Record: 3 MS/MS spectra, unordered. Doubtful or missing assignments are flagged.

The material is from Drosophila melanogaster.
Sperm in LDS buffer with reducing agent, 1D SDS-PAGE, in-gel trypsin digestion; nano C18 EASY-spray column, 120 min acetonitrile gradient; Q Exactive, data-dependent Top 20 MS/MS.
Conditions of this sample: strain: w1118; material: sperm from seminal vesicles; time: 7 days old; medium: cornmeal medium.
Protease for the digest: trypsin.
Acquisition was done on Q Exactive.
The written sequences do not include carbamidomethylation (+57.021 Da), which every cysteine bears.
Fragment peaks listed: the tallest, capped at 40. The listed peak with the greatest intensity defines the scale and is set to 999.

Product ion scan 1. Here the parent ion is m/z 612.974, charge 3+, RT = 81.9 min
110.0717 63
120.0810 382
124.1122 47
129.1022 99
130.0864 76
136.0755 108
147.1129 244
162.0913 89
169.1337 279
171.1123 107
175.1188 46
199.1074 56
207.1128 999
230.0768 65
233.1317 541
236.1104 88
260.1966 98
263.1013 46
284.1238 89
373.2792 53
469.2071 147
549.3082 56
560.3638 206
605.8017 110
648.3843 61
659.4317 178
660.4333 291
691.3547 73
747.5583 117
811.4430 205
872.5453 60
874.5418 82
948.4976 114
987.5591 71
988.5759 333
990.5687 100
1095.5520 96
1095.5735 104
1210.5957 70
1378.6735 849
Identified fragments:
* 175.1188 = y1 +R
* 549.3082 = y4 +FNL
* 648.3843 = y5 +V
* 811.4430 = y6 +Y
* 948.4976 = y7 +H
* 1095.5735 = y8 +F
* 1210.5957 = y9 +N[Deamidated]
* 605.8017 = y9++
* 1378.6735 = y11 +PA
* 233.1317 = a2
* 284.1238 = internal PAN[Deamidated]
* 110.0717 = imm(H)
* 120.0810 = imm(F)
* 136.0755 = imm(Y)
Putative peptide: M[Oxidation]LPTPAN[Deamidated]FHYVFNLR (prob. 70%) / MLP[Oxidation]TPAN[Deamidated]FHYVFNLR (prob. 20%)
Positional isomers that this scan does not fully resolve.

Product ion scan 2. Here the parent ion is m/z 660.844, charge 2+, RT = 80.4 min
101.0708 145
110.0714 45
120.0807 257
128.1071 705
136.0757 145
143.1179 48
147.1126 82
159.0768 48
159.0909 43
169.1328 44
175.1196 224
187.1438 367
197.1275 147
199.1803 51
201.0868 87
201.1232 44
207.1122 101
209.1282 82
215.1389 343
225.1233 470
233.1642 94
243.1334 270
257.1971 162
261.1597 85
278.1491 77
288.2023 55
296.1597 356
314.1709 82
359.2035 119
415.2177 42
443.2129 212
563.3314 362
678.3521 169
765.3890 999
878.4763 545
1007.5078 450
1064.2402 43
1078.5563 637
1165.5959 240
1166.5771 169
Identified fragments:
* 175.1196 = y1 +R
* 288.2023 = y2 +L
* 563.3314 = y4 +FQ
* 678.3521 = y5 +D
* 765.3890 = y6 +S
* 878.4763 = y7 +L
* 1007.5078 = y8 +E
* 1078.5563 = y9 +A
* 1165.5959 = y10 +S
* 243.1334 = b2 +[Acetyl]-IS
* 314.1709 = b3 +A
* 443.2129 = b4 +E
* 225.1233 = b2-H2O
* 296.1597 = b3-H2O
* 128.1071 = a1
* 215.1389 = a2
* 415.2177 = a4
* 159.0768 = internal SA
* 201.0868 = internal AE
* 201.1232 = internal LS
* 101.0708 = imm(Q)
* 120.0807 = imm(F)
Putative peptide: [Acetyl]-ISAELSDFQLR (prob. 85%)
Monoisotopic mass: 1319.6721 Da
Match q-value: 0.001

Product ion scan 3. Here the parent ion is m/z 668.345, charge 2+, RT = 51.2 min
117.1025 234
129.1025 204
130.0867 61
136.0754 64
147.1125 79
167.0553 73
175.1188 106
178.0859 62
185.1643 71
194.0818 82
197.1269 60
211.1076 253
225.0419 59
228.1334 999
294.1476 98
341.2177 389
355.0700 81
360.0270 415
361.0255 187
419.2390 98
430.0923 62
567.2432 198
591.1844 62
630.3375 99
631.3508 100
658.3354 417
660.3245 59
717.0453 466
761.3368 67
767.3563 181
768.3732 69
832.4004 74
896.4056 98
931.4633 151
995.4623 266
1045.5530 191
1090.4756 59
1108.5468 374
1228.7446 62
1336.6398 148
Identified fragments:
* 147.1125 = y1 +K
* 294.1476 = y2 +M[Oxidation]
* 567.2432 = y5 +TGN[Deamidated]
* 767.3563 = y7 +TV
* 896.4056 = y8 +E
* 995.4623 = y9 +V
* 1108.5468 = y10 +L
* 228.1334 = b2 +VQ
* 341.2177 = b3 +L
* 129.1025 = y1-H2O
* 130.0867 = y1-NH3
* 832.4004 = y8-CH4SO
* 211.1076 = b2-NH3
Putative peptide: VQLVETVTGN[Deamidated]M[Oxidation]K (prob. 95%)
Monoisotopic mass: 1334.6752 Da
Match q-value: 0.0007